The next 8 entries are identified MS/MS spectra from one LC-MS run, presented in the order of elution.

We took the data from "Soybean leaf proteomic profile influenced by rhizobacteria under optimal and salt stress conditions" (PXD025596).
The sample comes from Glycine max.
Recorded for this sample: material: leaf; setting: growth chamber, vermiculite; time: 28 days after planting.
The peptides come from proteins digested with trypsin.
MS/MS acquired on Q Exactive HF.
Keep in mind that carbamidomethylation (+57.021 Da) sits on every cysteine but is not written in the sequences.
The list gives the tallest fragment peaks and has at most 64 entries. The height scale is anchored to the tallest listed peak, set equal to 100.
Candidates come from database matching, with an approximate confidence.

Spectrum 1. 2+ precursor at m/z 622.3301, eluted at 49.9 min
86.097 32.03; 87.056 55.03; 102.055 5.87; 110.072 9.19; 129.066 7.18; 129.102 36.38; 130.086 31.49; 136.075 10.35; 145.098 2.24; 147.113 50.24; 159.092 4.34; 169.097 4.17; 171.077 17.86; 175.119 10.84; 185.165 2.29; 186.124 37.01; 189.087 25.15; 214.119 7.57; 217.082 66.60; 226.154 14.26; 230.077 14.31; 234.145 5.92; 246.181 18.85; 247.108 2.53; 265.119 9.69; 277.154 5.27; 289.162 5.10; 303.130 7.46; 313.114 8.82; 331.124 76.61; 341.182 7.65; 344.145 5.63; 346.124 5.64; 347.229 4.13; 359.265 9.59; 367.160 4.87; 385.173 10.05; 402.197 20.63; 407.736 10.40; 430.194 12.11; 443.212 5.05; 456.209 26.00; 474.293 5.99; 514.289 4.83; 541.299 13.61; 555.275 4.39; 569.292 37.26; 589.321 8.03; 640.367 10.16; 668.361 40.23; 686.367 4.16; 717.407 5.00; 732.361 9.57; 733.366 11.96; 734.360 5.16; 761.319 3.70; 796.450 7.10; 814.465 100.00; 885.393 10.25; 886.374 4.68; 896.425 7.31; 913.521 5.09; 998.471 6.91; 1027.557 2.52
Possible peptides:
- TDNVPKDDIVK (prob. 99%)
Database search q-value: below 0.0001
Marked peaks:
86.097 32.03 immonium L/I; 87.056 55.03 immonium N; 102.055 5.87 ?; 110.072 9.19 ?; 129.066 7.18 ?; 129.102 36.38 y1-H2O; 130.086 31.49 y1-NH3; 136.075 10.35 ?; 145.098 2.24 ?; 147.113 50.24 y1; 159.092 4.34 ?; 169.097 4.17 ?; 171.077 17.86 ?; 175.119 10.84 ?; 185.165 2.29 ?; 186.124 37.01 NV-CO internal; 189.087 25.15 a2; 214.119 7.57 NV internal; 217.082 66.60 b2; 226.154 14.26 PK internal; 230.077 14.31 DN internal; 234.145 5.92 ?; 246.181 18.85 y2; 247.108 2.53 ?; 265.119 9.69 ?; 277.154 5.27 ?; 289.162 5.10 ?; 303.130 7.46 a3; 313.114 8.82 b3-H2O; 331.124 76.61 b3; 341.182 7.65 PKD internal; 344.145 5.63 DDI internal; 346.124 5.64 ?; 347.229 4.13 ?; 359.265 9.59 y3; 367.160 4.87 ?; 385.173 10.05 ?; 402.197 20.63 a4; 407.736 10.40 y7^2; 430.194 12.11 b4; 443.212 5.05 DDIV internal; 456.209 26.00 PKDD internal; 474.293 5.99 y4; 514.289 4.83 y9^2; 541.299 13.61 ?; 555.275 4.39 ?; 569.292 37.26 PKDDI internal; 589.321 8.03 y5; 640.367 10.16 ?; 668.361 40.23 PKDDIV internal; 686.367 4.16 ?; 717.407 5.00 y6; 732.361 9.57 ?; 733.366 11.96 ?; 734.360 5.16 ?; 761.319 3.70 ?; 796.450 7.10 y7-H2O; 814.465 100.00 y7; 885.393 10.25 b8; 886.374 4.68 ?; 896.425 7.31 ?; 913.521 5.09 ?; 998.471 6.91 b9; 1027.557 2.52 ?

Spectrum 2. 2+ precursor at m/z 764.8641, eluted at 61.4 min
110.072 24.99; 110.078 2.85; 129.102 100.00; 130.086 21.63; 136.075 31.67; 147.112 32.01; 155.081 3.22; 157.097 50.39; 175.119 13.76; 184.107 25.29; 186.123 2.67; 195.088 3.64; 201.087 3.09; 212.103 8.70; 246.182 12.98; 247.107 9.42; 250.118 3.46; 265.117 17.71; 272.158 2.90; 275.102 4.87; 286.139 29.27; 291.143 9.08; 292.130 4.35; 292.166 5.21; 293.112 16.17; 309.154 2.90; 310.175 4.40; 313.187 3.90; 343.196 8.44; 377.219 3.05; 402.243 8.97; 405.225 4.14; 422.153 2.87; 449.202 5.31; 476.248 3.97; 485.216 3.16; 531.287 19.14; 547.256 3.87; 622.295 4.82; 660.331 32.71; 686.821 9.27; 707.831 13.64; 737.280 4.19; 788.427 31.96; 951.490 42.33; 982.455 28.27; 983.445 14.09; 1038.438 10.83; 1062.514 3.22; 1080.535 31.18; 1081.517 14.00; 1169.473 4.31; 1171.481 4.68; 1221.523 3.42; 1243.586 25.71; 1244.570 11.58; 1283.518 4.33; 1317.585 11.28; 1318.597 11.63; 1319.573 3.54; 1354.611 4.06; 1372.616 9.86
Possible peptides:
- GVEYEYKEENLR (prob. 99%)
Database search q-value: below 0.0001
Marked peaks:
110.072 24.99 ?; 110.078 2.85 ?; 129.102 100.00 a2; 130.086 21.63 ?; 136.075 31.67 immonium Y; 147.112 32.01 ?; 155.081 3.22 ?; 157.097 50.39 b2; 175.119 13.76 y1; 184.107 25.29 ?; 186.123 2.67 ?; 195.088 3.64 ?; 201.087 3.09 ?; 212.103 8.70 ?; 246.182 12.98 ?; 247.107 9.42 ?; 250.118 3.46 ?; 265.117 17.71 EY-CO internal; 272.158 2.90 ?; 275.102 4.87 EY-H2O internal; 286.139 29.27 b3; 291.143 9.08 ?; 292.130 4.35 ?; 292.166 5.21 YK internal; 293.112 16.17 EY internal; 309.154 2.90 ?; 310.175 4.40 ?; 313.187 3.90 ?; 343.196 8.44 ?; 377.219 3.05 ?; 402.243 8.97 y3; 405.225 4.14 ?; 422.153 2.87 EYE internal; 449.202 5.31 b4; 476.248 3.97 y7^2; 485.216 3.16 ?; 531.287 19.14 y4; 547.256 3.87 ?; 622.295 4.82 y9^2; 660.331 32.71 y5; 686.821 9.27 y10^2; 707.831 13.64 ?; 737.280 4.19 ?; 788.427 31.96 y6; 951.490 42.33 y7; 982.455 28.27 ?; 983.445 14.09 ?; 1038.438 10.83 ?; 1062.514 3.22 y8-H2O; 1080.535 31.18 y8; 1081.517 14.00 ?; 1169.473 4.31 ?; 1171.481 4.68 ?; 1221.523 3.42 ?; 1243.586 25.71 y9; 1244.570 11.58 ?; 1283.518 4.33 ?; 1317.585 11.28 ?; 1318.597 11.63 ?; 1319.573 3.54 ?; 1354.611 4.06 b11; 1372.616 9.86 y10

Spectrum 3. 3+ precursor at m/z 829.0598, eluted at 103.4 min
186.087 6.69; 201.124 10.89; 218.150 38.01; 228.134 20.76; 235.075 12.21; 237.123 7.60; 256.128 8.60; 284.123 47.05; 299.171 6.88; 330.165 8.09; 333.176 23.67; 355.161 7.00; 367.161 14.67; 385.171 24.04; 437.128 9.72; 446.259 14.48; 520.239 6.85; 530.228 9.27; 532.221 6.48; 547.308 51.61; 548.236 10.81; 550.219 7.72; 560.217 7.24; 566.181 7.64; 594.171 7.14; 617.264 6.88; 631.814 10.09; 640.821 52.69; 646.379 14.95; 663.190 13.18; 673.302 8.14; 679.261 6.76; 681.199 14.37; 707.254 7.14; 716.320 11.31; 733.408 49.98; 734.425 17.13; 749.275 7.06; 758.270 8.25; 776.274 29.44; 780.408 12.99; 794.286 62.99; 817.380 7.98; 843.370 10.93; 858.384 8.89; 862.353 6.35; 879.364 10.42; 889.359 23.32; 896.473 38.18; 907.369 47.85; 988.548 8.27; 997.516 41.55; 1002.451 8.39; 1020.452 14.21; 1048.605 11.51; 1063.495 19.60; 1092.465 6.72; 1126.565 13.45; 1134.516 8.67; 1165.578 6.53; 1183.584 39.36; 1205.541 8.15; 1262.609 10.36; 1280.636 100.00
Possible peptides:
- ISM(ox)SDEDLLNAPGETYSVTLDAK (prob. 99%)
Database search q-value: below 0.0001
Marked peaks:
186.087 6.69 NA internal; 201.124 10.89 b2; 218.150 38.01 y2; 228.134 20.76 LN internal; 235.075 12.21 SM(ox) internal; 237.123 7.60 ?; 256.128 8.60 ?; 284.123 47.05 PGE internal; 299.171 6.88 LNA internal; 330.165 8.09 TLD internal; 333.176 23.67 y3; 355.161 7.00 APGE internal; 367.161 14.67 ?; 385.171 24.04 PGET internal; 437.128 9.72 ?; 446.259 14.48 y4; 520.239 6.85 ?; 530.228 9.27 ?; 532.221 6.48 ?; 547.308 51.61 y5; 548.236 10.81 PGETY internal; 550.219 7.72 b5; 560.217 7.24 ?; 566.181 7.64 ?; 594.171 7.14 ?; 617.264 6.88 ?; 631.814 10.09 y12-H2O^2; 640.821 52.69 y12^2; 646.379 14.95 y6; 663.190 13.18 ?; 673.302 8.14 ?; 679.261 6.76 b6; 681.199 14.37 ?; 707.254 7.14 ?; 716.320 11.31 ?; 733.408 49.98 y7; 734.425 17.13 ?; 749.275 7.06 ?; 758.270 8.25 ?; 776.274 29.44 b7-H2O; 780.408 12.99 ?; 794.286 62.99 b7; 817.380 7.98 ?; 843.370 10.93 b8-CH4SO; 858.384 8.89 ?; 862.353 6.35 ?; 879.364 10.42 ?; 889.359 23.32 b8-H2O; 896.473 38.18 y8; 907.369 47.85 b8; 988.548 8.27 ?; 997.516 41.55 y9; 1002.451 8.39 b9-H2O; 1020.452 14.21 b9; 1048.605 11.51 ?; 1063.495 19.60 ?; 1092.465 6.72 ?; 1126.565 13.45 y10; 1134.516 8.67 ?; 1165.578 6.53 y11-H2O; 1183.584 39.36 y11; 1205.541 8.15 b11; 1262.609 10.36 ?; 1280.636 100.00 y12

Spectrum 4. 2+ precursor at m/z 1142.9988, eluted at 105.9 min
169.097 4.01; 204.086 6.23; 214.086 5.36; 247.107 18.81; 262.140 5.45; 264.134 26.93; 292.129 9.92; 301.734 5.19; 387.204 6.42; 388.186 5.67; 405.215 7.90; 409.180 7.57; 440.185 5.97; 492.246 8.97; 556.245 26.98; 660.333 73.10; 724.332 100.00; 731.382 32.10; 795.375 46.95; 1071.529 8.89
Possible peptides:
- QYLDNNM(ox)DGFYIAPAFM(ox)DK (prob. 90%)
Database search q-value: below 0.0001
Marked peaks:
169.097 4.01 AP internal; 204.086 6.23 ?; 214.086 5.36 ?; 247.107 18.81 ?; 262.140 5.45 y2; 264.134 26.93 a2; 292.129 9.92 b2; 301.734 5.19 ?; 387.204 6.42 b3-H2O; 388.186 5.67 b3-NH3; 405.215 7.90 b3; 409.180 7.57 y3; 440.185 5.97 ?; 492.246 8.97 y4-CH4SO; 556.245 26.98 y4; 660.333 73.10 y6-CH4SO; 724.332 100.00 y6; 731.382 32.10 ?; 795.375 46.95 y7; 1071.529 8.89 y9

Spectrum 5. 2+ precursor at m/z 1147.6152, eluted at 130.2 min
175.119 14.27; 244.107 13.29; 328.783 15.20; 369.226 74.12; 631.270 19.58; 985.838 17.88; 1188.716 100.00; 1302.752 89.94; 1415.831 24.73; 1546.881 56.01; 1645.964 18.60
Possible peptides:
- ETGFDVVMINPGTALGPLLPPR (prob. 90%)
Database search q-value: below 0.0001
Marked peaks:
175.119 14.27 y1; 244.107 13.29 ?; 328.783 15.20 ?; 369.226 74.12 y3; 631.270 19.58 b6-H2O; 985.838 17.88 ?; 1188.716 100.00 y12; 1302.752 89.94 y13; 1415.831 24.73 y14; 1546.881 56.01 y15; 1645.964 18.60 y16

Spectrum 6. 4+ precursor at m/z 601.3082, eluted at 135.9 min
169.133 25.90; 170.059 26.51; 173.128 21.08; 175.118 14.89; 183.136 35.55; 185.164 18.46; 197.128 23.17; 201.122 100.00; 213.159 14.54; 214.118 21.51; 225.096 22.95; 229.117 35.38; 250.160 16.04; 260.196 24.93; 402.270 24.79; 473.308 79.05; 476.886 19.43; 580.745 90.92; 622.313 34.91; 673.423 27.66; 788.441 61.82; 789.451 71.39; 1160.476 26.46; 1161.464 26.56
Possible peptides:
- SHLHFFEM(ox)DLLDIDSIAAAIK (prob. 90%)
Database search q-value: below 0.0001
Marked peaks:
169.133 25.90 ?; 170.059 26.51 ?; 173.128 21.08 SI-CO internal; 175.118 14.89 ?; 183.136 35.55 ?; 185.164 18.46 ?; 197.128 23.17 ?; 201.122 100.00 SI internal; 213.159 14.54 ?; 214.118 21.51 AAA internal; 225.096 22.95 b2; 229.117 35.38 b4-H2O^2; 250.160 16.04 ?; 260.196 24.93 y2; 402.270 24.79 y4; 473.308 79.05 y5; 476.886 19.43 ?; 580.745 90.92 b9^2; 622.313 34.91 b5; 673.423 27.66 y7; 788.441 61.82 y8; 789.451 71.39 ?; 1160.476 26.46 b9; 1161.464 26.56 ?

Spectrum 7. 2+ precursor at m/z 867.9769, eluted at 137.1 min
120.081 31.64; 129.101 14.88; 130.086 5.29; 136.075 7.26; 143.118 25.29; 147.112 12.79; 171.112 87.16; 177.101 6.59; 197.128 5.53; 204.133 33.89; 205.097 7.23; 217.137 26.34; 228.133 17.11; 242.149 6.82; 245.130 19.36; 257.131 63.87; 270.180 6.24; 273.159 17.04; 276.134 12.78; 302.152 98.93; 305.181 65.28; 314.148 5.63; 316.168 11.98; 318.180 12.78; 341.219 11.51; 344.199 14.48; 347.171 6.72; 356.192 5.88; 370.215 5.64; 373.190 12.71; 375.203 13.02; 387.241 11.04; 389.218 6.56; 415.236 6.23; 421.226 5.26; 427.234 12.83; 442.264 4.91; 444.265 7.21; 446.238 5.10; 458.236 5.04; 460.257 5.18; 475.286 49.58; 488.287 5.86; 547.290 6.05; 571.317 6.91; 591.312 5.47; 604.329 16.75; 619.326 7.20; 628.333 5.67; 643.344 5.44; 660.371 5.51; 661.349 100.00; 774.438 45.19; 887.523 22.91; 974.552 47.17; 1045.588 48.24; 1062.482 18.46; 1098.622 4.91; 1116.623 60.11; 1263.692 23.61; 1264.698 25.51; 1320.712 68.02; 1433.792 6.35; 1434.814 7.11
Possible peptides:
- VAMLGFAASLLGEGITGK (prob. 99%)
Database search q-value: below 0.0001
Marked peaks:
120.081 31.64 immonium F; 129.101 14.88 y1-H2O; 130.086 5.29 y1-NH3; 136.075 7.26 ?; 143.118 25.29 a2; 147.112 12.79 y1; 171.112 87.16 b2; 177.101 6.59 GF-CO internal; 197.128 5.53 ?; 204.133 33.89 y2; 205.097 7.23 GF internal; 217.137 26.34 ML-CO internal; 228.133 17.11 ?; 242.149 6.82 ?; 245.130 19.36 ML internal; 257.131 63.87 ?; 270.180 6.24 ?; 273.159 17.04 ?; 276.134 12.78 GFA internal; 302.152 98.93 b3; 305.181 65.28 y3; 314.148 5.63 ?; 316.168 11.98 AML internal; 318.180 12.78 LGF internal; 341.219 11.51 ?; 344.199 14.48 ?; 347.171 6.72 GFAA internal; 356.192 5.88 ?; 370.215 5.64 ?; 373.190 12.71 AMLG internal; 375.203 13.02 ?; 387.241 11.04 a4; 389.218 6.56 LGFA internal; 415.236 6.23 b4; 421.226 5.26 ?; 427.234 12.83 ?; 442.264 4.91 ?; 444.265 7.21 y9^2; 446.238 5.10 ?; 458.236 5.04 ?; 460.257 5.18 ?; 475.286 49.58 y5; 488.287 5.86 ?; 547.290 6.05 ?; 571.317 6.91 ?; 591.312 5.47 ?; 604.329 16.75 y6; 619.326 7.20 b6; 628.333 5.67 ?; 643.344 5.44 y7-H2O; 660.371 5.51 ?; 661.349 100.00 y7; 774.438 45.19 y8; 887.523 22.91 y9; 974.552 47.17 y10; 1045.588 48.24 y11; 1062.482 18.46 ?; 1098.622 4.91 y12-H2O; 1116.623 60.11 y12; 1263.692 23.61 y13; 1264.698 25.51 y13+i; 1320.712 68.02 y14; 1433.792 6.35 y15; 1434.814 7.11 ?

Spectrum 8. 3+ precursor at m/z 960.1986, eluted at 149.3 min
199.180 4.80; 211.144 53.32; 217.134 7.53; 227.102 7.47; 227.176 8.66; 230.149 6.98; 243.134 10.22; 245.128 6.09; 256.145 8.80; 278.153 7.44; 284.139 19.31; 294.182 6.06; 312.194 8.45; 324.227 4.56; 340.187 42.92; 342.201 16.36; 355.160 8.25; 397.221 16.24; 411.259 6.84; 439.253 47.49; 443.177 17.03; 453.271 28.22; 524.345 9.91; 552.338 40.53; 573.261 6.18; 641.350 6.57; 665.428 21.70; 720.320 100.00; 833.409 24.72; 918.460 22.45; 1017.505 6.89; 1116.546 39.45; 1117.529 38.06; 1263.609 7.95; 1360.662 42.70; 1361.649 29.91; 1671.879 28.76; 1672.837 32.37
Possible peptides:
- IPIEVLLEATKPTLPFPWLPETDMK (prob. 90%)
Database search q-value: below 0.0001
Marked peaks:
199.180 4.80 LL-CO internal; 211.144 53.32 b2; 217.134 7.53 PF-CO internal; 227.102 7.47 PE internal; 227.176 8.66 LL internal; 230.149 6.98 TK internal; 243.134 10.22 IE internal; 245.128 6.09 PF internal; 256.145 8.80 PW-CO internal; 278.153 7.44 y2; 284.139 19.31 PW internal; 294.182 6.06 PTL-H2O internal; 312.194 8.45 PTL internal; 324.227 4.56 b3; 340.187 42.92 PIE internal; 342.201 16.36 IEV internal; 355.160 8.25 ?; 397.221 16.24 PWL internal; 411.259 6.84 ?; 439.253 47.49 PIEV internal; 443.177 17.03 PETD internal; 453.271 28.22 b4; 524.345 9.91 a5; 552.338 40.53 b5; 573.261 6.18 ?; 641.350 6.57 ?; 665.428 21.70 b6; 720.320 100.00 y6; 833.409 24.72 y7; 918.460 22.45 ?; 1017.505 6.89 ?; 1116.546 39.45 y9; 1117.529 38.06 ?; 1263.609 7.95 y10; 1360.662 42.70 y11; 1361.649 29.91 ?; 1671.879 28.76 ?; 1672.837 32.37 ?